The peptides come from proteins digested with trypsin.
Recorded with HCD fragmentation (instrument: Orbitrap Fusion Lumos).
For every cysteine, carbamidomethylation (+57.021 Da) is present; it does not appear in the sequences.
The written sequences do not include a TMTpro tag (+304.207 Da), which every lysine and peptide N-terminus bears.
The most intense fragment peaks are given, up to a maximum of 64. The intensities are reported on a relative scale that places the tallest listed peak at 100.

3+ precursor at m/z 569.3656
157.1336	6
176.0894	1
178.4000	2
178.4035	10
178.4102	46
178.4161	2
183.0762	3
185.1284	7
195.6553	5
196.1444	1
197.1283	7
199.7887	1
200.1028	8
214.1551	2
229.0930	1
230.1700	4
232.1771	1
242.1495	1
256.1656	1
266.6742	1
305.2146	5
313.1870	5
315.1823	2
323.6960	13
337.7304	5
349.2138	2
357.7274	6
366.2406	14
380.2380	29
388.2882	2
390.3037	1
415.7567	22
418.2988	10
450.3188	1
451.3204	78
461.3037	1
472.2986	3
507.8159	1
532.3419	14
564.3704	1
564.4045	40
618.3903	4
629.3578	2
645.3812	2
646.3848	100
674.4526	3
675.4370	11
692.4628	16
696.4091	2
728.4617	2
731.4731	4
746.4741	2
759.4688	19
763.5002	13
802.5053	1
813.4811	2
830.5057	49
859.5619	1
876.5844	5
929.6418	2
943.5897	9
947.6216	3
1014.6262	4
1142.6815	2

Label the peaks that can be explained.
y1 at 451.3204, y2 at 564.4045, y3 at 692.4628, y4 at 763.5002, y5 at 876.5844, y6 at 947.6216, b1 at 418.2988, b2 at 532.3419, b3 at 646.3848, b4 at 759.4688, b5 at 830.5057, b6 at 943.5897, b7 at 1014.6262, b8 at 1142.6815, y3-H2O at 674.4526, y3-NH3 at 675.4370, y4-NH3 at 746.4741, y5-NH3 at 859.5619, b3-NH3 at 629.3578, b5-NH3 at 813.4811, a1 at 390.3037, a3 at 618.3903, a4 at 731.4731, int IA-CO at 157.1336, int IA at 185.1284, int AQ at 200.1028, int QI-CO at 214.1551, int NN at 229.0930, int QI at 242.1495, int ALA at 256.1656, int LAQ at 313.1870, tag ion at 305.2146

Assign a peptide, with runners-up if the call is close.
INNIALAQIK, confident

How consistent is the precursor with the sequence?
The calculated m/z equals 569.3655; accordingly, the error equals +0.1 ppm.

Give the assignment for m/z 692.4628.
That's y3 at m/z 692.4628, in other words the last 3 residues (QIK), charge 1+.

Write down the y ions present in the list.
y1, y2, y3, y4, y5 and y6.

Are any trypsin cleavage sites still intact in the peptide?
No missed cleavages.